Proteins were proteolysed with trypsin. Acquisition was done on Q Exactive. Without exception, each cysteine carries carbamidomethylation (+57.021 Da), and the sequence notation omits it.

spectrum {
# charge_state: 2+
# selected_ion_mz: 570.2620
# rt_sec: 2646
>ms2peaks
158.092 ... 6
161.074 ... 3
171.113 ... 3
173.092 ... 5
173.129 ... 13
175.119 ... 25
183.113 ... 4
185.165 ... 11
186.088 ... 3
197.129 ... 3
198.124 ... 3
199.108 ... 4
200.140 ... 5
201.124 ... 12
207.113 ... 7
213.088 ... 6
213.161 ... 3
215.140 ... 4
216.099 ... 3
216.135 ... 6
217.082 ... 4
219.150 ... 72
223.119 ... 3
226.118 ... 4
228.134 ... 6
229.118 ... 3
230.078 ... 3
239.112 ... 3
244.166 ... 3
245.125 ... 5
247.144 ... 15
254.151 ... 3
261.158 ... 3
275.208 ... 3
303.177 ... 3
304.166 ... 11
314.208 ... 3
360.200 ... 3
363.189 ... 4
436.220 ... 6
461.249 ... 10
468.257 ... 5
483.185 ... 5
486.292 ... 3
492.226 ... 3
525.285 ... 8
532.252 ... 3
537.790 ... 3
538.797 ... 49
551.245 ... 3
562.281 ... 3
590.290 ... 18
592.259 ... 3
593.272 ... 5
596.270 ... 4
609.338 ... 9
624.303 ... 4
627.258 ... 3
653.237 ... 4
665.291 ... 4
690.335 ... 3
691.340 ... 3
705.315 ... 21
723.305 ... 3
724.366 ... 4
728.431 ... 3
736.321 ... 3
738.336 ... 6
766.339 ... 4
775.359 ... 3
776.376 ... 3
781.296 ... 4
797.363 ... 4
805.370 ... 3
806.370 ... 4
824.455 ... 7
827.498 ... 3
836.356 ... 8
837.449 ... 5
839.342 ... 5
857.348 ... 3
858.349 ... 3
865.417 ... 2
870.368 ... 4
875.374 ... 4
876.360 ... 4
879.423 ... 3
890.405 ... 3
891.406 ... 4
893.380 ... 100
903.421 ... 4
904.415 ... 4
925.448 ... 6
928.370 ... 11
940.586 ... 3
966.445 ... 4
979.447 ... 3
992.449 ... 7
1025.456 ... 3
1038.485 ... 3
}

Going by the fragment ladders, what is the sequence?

Neutral precursor mass: 1138.509 Da, from m/z 570.2620 at charge 2+.

Stepping through the y ions from the C-terminus, beginning from water plus a proton (19.018):
y1 175.119: +156.101 = R
y2 303.177: +128.058 = Q
y3 360.200: +57.023 = G
y4 461.249: +101.049 = T
y5 590.290: +129.041 = E
y6 705.315: +115.025 = D
y7 836.356: +131.041 = M
y8 893.380: +57.024 = G
y9 992.449: +99.069 = V
From the last y ion up to MH+: 147.07 = F

b ladder, starting at 1.007 for a proton, read from the N-terminus:
b2 247.144: +246.137 = possibly F + V (order not shown)
b3 304.166: +57.022 = G

Calculated mass 1138.508 Da; matched peptide FVGMDETGQR.

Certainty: high, 99%
Peak labels: 893.38 (y8), 219.15 (a2), 175.12 (y1), 705.32 (y6), 590.29 (y5), 247.14 (b2), 304.17 (b3), 461.25 (y4), 836.36 (y7), 992.45 (y9), 158.09 (y1-NH3), 875.37 (y8-H2O), 876.36 (y8-NH3), 360.20 (y3), 186.09 (internal GQ), 303.18 (y2)
Probable second peptide in the scan: M[Oxidation]RLDYALSR, charge 2, m/z 570.80; its peaks: 532.25 (b4), 609.34 (y5), 724.37 (y6), 837.45 (y7)